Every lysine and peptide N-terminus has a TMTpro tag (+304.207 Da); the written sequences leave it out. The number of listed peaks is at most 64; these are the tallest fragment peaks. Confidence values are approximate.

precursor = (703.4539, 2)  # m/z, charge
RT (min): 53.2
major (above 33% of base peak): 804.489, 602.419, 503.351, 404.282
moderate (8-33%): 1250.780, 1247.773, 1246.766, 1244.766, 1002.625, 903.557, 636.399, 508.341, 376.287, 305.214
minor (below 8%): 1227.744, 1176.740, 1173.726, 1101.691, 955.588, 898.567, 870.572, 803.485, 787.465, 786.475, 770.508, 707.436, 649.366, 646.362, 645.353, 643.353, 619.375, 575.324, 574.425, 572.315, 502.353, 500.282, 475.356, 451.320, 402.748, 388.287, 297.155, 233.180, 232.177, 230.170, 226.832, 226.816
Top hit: VVVPAQGK
Estimated confidence: confident
Lower-ranked matches: nothing close
Modified residues: only the fixed ones
Chemical formula: C52[13C]14H114N12[15N]4O16
Calculated monoisotopic mass: 1404.8950 Da
Mass error: -1.2 ppm
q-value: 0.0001
Precursor neutral mass: 1404.893 Da
Fragment assignments:
m/z 451.32: y1 +K
m/z 508.34: y2 +G
m/z 636.40: y3 +Q
m/z 707.44: y4 +A
m/z 804.49: y5 +P
m/z 402.75: y5^2+
m/z 903.56: y6 +V
m/z 1002.63: y7 +V
m/z 404.28: b1 +V
m/z 503.35: b2 +V
m/z 602.42: b3 +V
m/z 770.51: b5 +PA
m/z 898.57: b6 +Q
m/z 955.59: b7 +G
m/z 619.38: y3-NH3
m/z 787.47: y5-NH3
m/z 376.29: a1
m/z 475.36: a2
m/z 574.43: a3
m/z 870.57: a6
m/z 297.16: internal-PAQ
m/z 305.21: whole tag

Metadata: The sample was digested using trypsin. The data come from Orbitrap Fusion Lumos.